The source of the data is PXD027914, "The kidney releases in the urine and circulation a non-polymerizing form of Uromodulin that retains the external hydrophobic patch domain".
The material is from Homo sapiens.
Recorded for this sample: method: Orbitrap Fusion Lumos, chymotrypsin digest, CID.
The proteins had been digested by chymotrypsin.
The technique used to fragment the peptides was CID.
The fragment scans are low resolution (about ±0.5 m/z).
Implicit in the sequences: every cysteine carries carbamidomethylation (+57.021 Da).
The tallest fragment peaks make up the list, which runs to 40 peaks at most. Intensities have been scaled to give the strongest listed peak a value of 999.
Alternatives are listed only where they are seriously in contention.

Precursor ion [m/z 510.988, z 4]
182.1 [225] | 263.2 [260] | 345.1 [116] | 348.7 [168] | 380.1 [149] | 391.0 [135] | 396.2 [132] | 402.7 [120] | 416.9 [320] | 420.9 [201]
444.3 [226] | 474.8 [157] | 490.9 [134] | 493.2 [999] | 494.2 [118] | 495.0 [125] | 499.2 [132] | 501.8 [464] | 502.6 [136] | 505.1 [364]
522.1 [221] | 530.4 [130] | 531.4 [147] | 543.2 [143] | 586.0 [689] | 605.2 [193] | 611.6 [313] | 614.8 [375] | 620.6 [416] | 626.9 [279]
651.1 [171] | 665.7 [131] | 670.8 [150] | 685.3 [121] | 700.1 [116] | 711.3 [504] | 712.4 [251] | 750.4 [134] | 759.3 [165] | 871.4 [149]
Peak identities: 182.1: y1 +Y, 543.2: y4 +HSH, 711.3: y6 +PA, 871.4: y7 +C, 605.2: y10 2+ +PLQ, 685.3: y11 2+ +C, 759.3: y12 2+ +F, 263.2: b4 2+, 416.9: b6 2+ +FC, 522.1: b8 2+ +PL, 586.0: b9 2+ +Q, 391.0: b9 3+, 665.7: b10 2+ +C, 620.6: b15 3+, 712.4: y6 isotope
Top candidate: RRPDFCPLQCPAHSHY, probability 99%
Intensity explained: 41%
Protein match: IgGFc-binding protein (FCGBP, Q9Y6R7)
Protein positions: 4730-4745
Taxon: Homo sapiens
Order taken from the database: R1-D4, P7-L8, P11-A12, H13-H15